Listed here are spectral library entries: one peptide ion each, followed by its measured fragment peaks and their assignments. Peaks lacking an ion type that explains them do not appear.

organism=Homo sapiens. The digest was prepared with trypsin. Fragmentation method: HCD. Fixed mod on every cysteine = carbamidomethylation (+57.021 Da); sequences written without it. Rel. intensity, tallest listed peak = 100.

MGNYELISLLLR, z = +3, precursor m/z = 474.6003
(136.076,3%) = imm Y / (173.129,12%) = int(IS-CO) / (175.119,12%) = y(1) / (199.181,4%) = int(LI-CO) / (201.124,7%) = int(IS) / (227.176,3%) = int(LI) / (271.177,5%) = y(2)-NH3 / (288.203,10%) = y(2)
(293.114,5%) = int(YE) / (303.113,7%) = b(3) / (314.208,5%) = int(LIS) / (335.135,3%) = int(GNY) / (384.262,3%) = y(3)-NH3 / (401.288,31%) = y(3) / (406.198,3%) = int(YEL) / (438.181,4%) = a(4)
(464.179,3%) = int(GNYE) / (466.177,4%) = b(4) / (514.372,22%) = y(4) / (577.207,2%) = b(5)-H2O / (578.193,7%) = b(5)-NH3 / (583.392,3%) = y(5)-H2O / (595.219,11%) = b(5) / (601.404,100%) = y(5)
(680.307,3%) = a(6) / (690.289,4%) = b(6)-H2O / (691.279,11%) = b(6)-NH3 / (708.303,10%) = b(6) / (714.488,17%) = y(6) / (827.572,4%) = y(7)
Reliability: firm

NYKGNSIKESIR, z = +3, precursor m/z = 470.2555
(136.075,42%) = imm Y / (175.119,37%) = y(1) / (250.118,43%) = a(2) / (316.689,15%) = y(5)²⁺ / (375.235,18%) = y(3) / (432.241,21%) = y(11)³⁺ / (444.236,11%) = b(8)-H2O²⁺ / (464.580,45%) = p-NH3³⁺
(502.278,46%) = y(9)²⁺ / (504.277,52%) = y(4) / (557.810,9%) = y(10)-NH3²⁺ / (566.326,100%) = y(10)²⁺ / (632.372,75%) = y(5) / (647.857,33%) = y(11)²⁺ / (664.301,24%) = b(6) / (1003.550,13%) = y(9)
Reliability: firm

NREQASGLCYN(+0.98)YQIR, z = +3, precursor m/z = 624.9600
(133.043,43%) = imm C(cam) / (136.077,72%) = b(2)²⁺ / (158.093,16%) = y(1)-NH3 / (175.119,48%) = y(1) / (528.257,24%) = b(4) / (579.325,100%) = y(4) / (677.328,8%) = y(5)-NH3 / (694.350,45%) = y(5)
(715.345,31%) = a(7) / (743.344,73%) = b(7) / (828.433,51%) = a(8) / (856.437,19%) = b(8) / (857.414,45%) = y(6) / (1017.454,18%) = y(7)
Reliability: firm

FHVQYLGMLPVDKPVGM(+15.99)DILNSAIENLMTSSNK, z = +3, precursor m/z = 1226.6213
(110.072,7%) = imm H / (129.102,7%) = y(1)-H2O / (257.140,12%) = a(2) / (285.135,100%) = b(2) / (312.155,7%) = int(PVD) / (348.188,7%) = y(3) / (384.203,62%) = b(3) / (435.220,15%) = y(4)
(440.250,16%) = int(PVDK) / (512.262,24%) = b(4) / (536.268,21%) = y(5) / (647.330,9%) = a(5) / (667.308,15%) = y(6) / (675.325,29%) = b(5) / (760.413,8%) = a(6) / (788.409,38%) = b(6)
(845.431,12%) = b(7) / (894.435,13%) = y(8) / (976.472,28%) = b(8) / (1023.482,19%) = y(9) / (1089.556,54%) = b(9) / (1136.567,14%) = y(10) / (1139.576,10%) = y(21)²⁺ / (1207.599,10%) = y(11)
(1295.158,24%) = y(24)²⁺ / (1295.649,46%) = y(24)²⁺ 13C / (1351.698,7%) = y(25)²⁺ / (1408.679,16%) = y(13) / (1445.721,15%) = y(27)²⁺ / (1502.269,7%) = y(28)²⁺ / (1521.762,12%) = y(14) / (1583.800,7%) = y(29)²⁺
(1697.362,9%) = y(31)²⁺
Reliability: firm

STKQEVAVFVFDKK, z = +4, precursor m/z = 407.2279
(120.081,100%) = imm F / (129.102,47%) = y(1)-H2O / (143.118,49%) = int(VA-CO) / (147.113,9%) = y(1) / (161.092,10%) = a(2) / (171.112,23%) = int(VA) / (189.087,9%) = b(2) / (219.149,39%) = int(VF-CO)
(244.129,13%) = int(DK) / (247.144,23%) = int(VF) / (275.207,46%) = y(2) / (287.644,6%) = b(5)²⁺ / (318.181,10%) = int(AVF) / (390.235,21%) = y(3) / (391.198,6%) = int(FDK) / (392.223,23%) = y(6)²⁺
(427.230,8%) = b(4)-H2O / (441.757,10%) = y(7)²⁺ / (445.239,11%) = b(4) / (477.275,12%) = y(8)²⁺ / (509.237,7%) = int(FVFD) / (519.292,9%) = y(4)-H2O / (537.302,75%) = y(4) / (556.273,8%) = b(5)-H2O
(574.282,40%) = b(5) / (636.370,51%) = y(5) / (673.349,7%) = b(6) / (744.387,16%) = b(7) / (783.438,75%) = y(6) / (843.454,9%) = b(8)
Reliability: firm